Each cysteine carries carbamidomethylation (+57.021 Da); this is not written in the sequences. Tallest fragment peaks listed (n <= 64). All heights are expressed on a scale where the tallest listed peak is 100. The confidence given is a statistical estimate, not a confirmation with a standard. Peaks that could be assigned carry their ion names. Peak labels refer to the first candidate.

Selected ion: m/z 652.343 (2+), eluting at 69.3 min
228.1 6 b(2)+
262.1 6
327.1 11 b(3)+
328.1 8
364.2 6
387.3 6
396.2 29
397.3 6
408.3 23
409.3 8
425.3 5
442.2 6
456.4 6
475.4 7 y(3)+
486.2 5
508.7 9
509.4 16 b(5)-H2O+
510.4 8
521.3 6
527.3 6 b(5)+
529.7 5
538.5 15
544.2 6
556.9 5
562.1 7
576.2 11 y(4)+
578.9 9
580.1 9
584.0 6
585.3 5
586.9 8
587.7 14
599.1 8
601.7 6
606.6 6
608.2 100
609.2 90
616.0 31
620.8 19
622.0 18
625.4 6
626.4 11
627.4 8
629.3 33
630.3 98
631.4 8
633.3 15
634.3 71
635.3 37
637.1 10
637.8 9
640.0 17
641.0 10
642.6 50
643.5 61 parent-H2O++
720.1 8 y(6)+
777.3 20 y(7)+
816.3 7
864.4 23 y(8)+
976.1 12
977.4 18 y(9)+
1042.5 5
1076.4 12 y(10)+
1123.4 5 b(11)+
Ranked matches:
#1 NIVLSGGSTM(ox)FR(+6), probability 99%
Elemental formula: C49[13C]6H92N16O18S; Matched intensity: 18%; Backbone bonds with an ion: 8 of 11; Protein: Actin-related protein 3 (Actr3, Q99JY9); Residues: 318-329; Organism: Mus musculus; Residues whose order the peaks leave open: N1-I2, G7-S8, M10-F11

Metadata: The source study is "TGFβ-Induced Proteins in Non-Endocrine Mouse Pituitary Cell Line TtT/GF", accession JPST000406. Source organism: Mus musculus. The sample: strain: TtT/GF; material: cultured cells; silac mix: vehicle (light) and TGFβ (heavy); fraction: fraction 19. Proteolysis was carried out with trypsin. Tandem mass spectra were obtained on LTQ Orbitrap. The fragment scans are low resolution (about ±0.5 m/z).